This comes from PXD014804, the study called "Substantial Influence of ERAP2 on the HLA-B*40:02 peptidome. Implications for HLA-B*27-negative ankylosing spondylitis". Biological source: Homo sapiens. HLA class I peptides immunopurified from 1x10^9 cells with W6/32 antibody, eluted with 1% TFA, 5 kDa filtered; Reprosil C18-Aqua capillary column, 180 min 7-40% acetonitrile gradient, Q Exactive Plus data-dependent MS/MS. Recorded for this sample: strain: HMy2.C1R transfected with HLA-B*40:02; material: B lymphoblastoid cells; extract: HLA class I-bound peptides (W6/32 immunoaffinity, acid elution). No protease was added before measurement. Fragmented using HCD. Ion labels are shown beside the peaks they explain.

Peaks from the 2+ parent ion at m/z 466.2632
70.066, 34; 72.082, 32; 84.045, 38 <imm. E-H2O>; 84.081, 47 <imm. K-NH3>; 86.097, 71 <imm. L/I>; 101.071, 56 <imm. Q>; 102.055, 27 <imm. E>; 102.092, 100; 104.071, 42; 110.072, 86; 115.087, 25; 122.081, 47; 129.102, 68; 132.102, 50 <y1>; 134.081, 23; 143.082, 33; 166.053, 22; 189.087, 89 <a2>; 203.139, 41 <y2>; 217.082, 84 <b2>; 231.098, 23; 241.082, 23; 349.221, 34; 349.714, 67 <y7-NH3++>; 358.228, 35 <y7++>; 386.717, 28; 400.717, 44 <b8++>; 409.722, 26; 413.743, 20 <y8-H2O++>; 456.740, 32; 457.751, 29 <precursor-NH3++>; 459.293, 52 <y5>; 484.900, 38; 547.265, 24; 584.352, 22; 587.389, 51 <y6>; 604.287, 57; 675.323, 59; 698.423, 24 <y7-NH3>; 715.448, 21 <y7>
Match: SEQKGKAAL
P(correct): 99%
Next best: none in contention
Formula: C39H70N12O14
Monoisotopic mass: 930.5134 Da
Share of listed intensity explained: 49%
Cleavages seen: 5 of 8
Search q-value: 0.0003
Taxon: Homo sapiens
Precursor neutral mass: 930.512 Da